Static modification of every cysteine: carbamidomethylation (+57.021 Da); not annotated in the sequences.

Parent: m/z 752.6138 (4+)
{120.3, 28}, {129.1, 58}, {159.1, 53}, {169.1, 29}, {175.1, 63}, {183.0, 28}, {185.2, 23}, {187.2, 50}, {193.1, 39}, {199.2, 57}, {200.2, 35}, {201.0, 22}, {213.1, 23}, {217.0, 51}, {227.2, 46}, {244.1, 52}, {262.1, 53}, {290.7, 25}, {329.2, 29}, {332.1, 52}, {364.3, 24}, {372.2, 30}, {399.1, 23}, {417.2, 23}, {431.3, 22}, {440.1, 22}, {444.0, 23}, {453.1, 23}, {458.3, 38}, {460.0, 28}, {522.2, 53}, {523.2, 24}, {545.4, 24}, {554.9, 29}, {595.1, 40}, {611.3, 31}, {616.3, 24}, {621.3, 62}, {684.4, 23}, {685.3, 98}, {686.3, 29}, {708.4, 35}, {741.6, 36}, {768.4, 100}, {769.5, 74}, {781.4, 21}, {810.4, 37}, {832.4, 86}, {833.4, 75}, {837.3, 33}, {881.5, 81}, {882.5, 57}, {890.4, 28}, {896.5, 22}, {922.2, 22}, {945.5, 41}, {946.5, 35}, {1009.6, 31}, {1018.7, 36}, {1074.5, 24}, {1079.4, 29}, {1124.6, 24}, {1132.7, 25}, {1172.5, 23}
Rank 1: (ac)-SRSTPGGETRTLGVM(ox)TSHVLDWDGAYR
Probability correct: 90%
Calculated mass: 3006.4254 Da
Precursor mass error: +0.2 ppm
Protein match: Methyltransferase type 11 (MSMEI_6074, I7FMH0)
Location: 2-28
Order taken from the database: S1-S3, T4-G7, E8-T9, R10-T11, L12-S17, H18-Y26
Labelled peaks: y(1) +R 175.1, y(10)^2+ 616.3, b(3)^2+ +(ac)-SRS 187.2, b(7) 685.3, b(9)^2+ +ET 458.3, b(11) +RT 1172.5, b(26)^3+ 945.5, W immonium 159.1, b(7) M+1 686.3

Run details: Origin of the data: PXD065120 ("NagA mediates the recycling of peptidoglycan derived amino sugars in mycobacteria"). Sample species: Mycolicibacterium smegmatis. Recorded for this sample: material: whole cells; medium: Middlebrook 7H9; time: mid-exponential phase (OD600 0.8); genotype: nagA deletion mutant. Cleaved with trypsin. Measurements were performed with Orbitrap Fusion as the instrument. Expect fragment mass errors of up to 0.5 m/z.